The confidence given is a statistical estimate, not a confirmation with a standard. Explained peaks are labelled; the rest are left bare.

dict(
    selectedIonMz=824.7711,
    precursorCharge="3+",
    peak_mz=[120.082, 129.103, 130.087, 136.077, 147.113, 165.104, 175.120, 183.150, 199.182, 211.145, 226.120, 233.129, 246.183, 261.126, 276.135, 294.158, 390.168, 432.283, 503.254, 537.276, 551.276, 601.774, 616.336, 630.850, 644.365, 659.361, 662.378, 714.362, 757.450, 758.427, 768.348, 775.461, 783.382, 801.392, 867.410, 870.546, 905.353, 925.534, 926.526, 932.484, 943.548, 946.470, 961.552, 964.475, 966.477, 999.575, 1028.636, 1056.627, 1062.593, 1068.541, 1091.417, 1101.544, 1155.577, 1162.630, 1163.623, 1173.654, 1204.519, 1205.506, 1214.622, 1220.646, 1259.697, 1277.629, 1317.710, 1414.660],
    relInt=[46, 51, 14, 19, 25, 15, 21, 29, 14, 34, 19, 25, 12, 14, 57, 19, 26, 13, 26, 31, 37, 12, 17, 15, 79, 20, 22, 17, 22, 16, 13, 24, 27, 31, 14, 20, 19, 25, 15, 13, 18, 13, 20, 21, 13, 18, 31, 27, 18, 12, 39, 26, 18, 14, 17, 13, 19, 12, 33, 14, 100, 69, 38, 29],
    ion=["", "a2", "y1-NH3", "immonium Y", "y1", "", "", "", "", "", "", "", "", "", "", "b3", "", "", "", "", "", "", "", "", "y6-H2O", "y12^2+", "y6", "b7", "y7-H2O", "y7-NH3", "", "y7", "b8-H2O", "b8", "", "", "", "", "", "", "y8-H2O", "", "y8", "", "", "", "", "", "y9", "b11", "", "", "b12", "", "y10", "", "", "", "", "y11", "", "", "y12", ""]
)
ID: GVHLSGYSPLGSPGTTWLTSDVLK
Match probability: 98%
Runners-up: -
PTMs: none
Explained intensity: 34%
Cleavages seen: 12 of 23
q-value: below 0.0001
Order not shown by the fragments: G1-H3, L4-Y7, P9-G11, T19-L23

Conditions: The sample was prepared from Arabidopsis thaliana. Experimental condition: strain: Col-0; genotype: wild type; material: seedlings (cotyledons); treatment: lincomycin; time: 6 days after sowing; extract: soluble protein fraction. Digestion of the proteins employed trypsin. Instrument of acquisition: Q Exactive.